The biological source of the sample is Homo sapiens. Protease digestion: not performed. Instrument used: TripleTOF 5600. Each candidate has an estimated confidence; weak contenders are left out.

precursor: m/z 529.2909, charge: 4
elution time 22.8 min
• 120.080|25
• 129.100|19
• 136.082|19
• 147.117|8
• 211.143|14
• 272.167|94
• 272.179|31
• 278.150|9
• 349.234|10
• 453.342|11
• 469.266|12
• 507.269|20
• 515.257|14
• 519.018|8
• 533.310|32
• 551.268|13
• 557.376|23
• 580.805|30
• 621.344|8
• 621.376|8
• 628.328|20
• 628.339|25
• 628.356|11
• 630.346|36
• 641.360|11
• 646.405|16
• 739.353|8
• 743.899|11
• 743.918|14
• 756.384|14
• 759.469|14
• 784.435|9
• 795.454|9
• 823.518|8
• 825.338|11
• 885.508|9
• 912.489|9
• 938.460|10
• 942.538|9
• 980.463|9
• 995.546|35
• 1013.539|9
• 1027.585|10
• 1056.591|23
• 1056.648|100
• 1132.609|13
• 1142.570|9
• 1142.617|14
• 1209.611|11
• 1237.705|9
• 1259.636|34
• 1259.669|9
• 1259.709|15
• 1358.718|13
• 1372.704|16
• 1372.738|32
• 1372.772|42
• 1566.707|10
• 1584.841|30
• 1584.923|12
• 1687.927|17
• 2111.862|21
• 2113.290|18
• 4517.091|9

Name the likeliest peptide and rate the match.
  KEIHLYQTFVVQLQDPR (confidence 0.99)

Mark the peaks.
120.080 = imm F, 272.167 = y(2), 469.266 = y(8)-NH3++, 507.269 = b(8)++, 515.257 = y(4), 580.805 = b(9)++, 621.344 = b(10)-H2O++, 621.376 = b(5), 628.339 = y(5), 630.346 = b(10)++, 743.899 = b(12)++, 784.435 = b(6), 912.489 = b(7), 995.546 = b(8)-H2O, 1013.539 = b(8), 1142.617 = b(9)-H2O, 1259.669 = b(10)